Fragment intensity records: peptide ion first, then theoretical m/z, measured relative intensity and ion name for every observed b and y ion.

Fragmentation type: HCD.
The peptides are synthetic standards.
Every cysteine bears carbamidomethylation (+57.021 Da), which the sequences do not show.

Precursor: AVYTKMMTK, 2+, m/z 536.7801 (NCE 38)
147.1128/589 y1;
171.1128/609 b2;
248.1605/490 y2;
334.1761/70 b3;
370.1957/130 y6++;
379.2010/539 y3;
435.2238/80 b4;
451.7274/240 y7++;
510.2415/819 y4;
638.3364/669 y5;
694.3593/110 b6;
739.3841/979 y6;
902.4474/999 y7;
1001.5158/50 y8

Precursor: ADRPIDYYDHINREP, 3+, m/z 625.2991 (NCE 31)
116.0706/216 y1;
187.0713/40 b2;
334.6718/54 b6++;
343.1725/230 b3;
383.2037/823 y6++;
401.2143/95 y3;
416.2034/81 b7++;
440.7172/257 y7++;
515.2573/945 y4;
522.2489/108 y8++;
553.3093/54 b5;
555.2485/67 b9++;
603.7805/540 y9++;
623.7780/594 b10++;
628.3413/999 y5;
668.3362/999 b6;
680.3200/108 b11++;
765.4002/526 y6;
815.3920/81 b13++;
831.3995/526 b7;
879.9133/95 b14++;
880.4272/459 y7;
994.4629/149 b8;
1043.4905/67 y8;
1109.4899/891 b9

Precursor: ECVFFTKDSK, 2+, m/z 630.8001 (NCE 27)
147.1128/140 y1;
234.1448/460 y2;
290.0805/509 b2;
349.1718/110 y3;
389.1489/220 b3;
436.7292/90 y7++;
477.2667/160 y4;
486.2635/90 y8++;
536.2173/30 b4;
566.2788/210 y9++;
578.3144/370 y5;
725.3828/539 y6;
872.4512/999 y7;
971.5197/529 y8;
1027.4553/210 b8;
1114.4874/60 b9

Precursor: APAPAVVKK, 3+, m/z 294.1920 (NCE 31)
147.1128/310 y1;
169.0972/999 b2;
240.1343/150 b3;
275.2078/430 y2;
321.2209/639 y6++;
337.1870/529 b4;
374.2762/380 y3;
473.3446/210 y4;
544.3817/420 y5;
641.4344/360 y6;
712.4716/80 y7

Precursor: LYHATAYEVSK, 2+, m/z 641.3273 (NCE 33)
147.1128/340 y1;
234.1448/460 y2;
333.2133/190 y3;
414.2136/519 b3;
462.2558/60 y4;
503.2536/999 y9++;
584.7853/190 y10++;
586.2984/60 b5;
625.3192/110 y5;
657.3355/90 b6;
696.3563/70 y6;
797.4039/350 y7;
820.3988/60 b7;
868.4411/569 y8;
949.4414/170 b8;
1005.5000/190 y9;
1168.5634/50 y10

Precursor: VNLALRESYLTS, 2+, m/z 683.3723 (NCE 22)
106.0499/20 y1;
207.0975/999 y2;
214.1186/300 b2;
320.1816/140 y3;
327.2027/160 b3;
398.2398/80 b4;
442.2534/20 b8++;
483.2449/50 y4;
511.3239/30 b5;
523.7851/220 b9++;
576.8166/20 y10++;
580.3271/320 b10++;
630.8510/659 b11++;
633.8381/10 y11++;
667.4250/50 b6;
699.3196/10 y6;
796.4676/40 b7;
855.4207/70 y7;
883.4996/110 b8;
968.5048/90 y8;
1039.5419/130 y9;
1046.5629/360 b9;
1152.6259/90 y10;
1159.6470/629 b10;
1260.6947/20 b11;
1266.6688/10 y11